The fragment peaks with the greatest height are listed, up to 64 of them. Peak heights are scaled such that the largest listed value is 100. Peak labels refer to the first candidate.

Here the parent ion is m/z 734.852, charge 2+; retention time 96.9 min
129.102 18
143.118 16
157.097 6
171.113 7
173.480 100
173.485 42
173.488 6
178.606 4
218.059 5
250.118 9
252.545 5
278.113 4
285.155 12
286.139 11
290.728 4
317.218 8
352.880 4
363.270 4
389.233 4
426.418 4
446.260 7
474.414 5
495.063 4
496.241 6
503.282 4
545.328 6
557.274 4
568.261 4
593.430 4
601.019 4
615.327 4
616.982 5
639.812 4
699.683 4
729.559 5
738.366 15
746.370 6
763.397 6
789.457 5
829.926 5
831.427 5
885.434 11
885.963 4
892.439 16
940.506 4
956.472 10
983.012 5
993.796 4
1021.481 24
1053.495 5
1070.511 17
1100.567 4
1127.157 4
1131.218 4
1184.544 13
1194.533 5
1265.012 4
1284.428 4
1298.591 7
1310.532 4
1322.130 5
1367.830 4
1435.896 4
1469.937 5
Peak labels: y1-H2O 129.102; a2 143.118; b2 171.113; b3 285.155; internal VEG 286.139; y3 317.218; y4 446.260; y5 545.328; y6-NH3 746.370; y6 763.397; y7 892.439; y8 1021.481; y9 1184.544; y10 1298.591
Suggested sequence: GLNYEEW(diox)VEGLK
Match confidence: strong, 90%
Modifications: dioxidation on W7 | Molecular formula: C66H97N15O23 | Matched intensity: 28% | Observed mass: 1467.689 Da | Residues whose order the peaks leave open: G1-L2, G10-K12

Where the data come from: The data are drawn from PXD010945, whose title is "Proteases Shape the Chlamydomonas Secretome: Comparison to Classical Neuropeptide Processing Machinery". The sample originates from Chlamydomonas reinhardtii. Protein digestion was performed with trypsin. Run on Orbitrap Fusion, fragmented with HCD.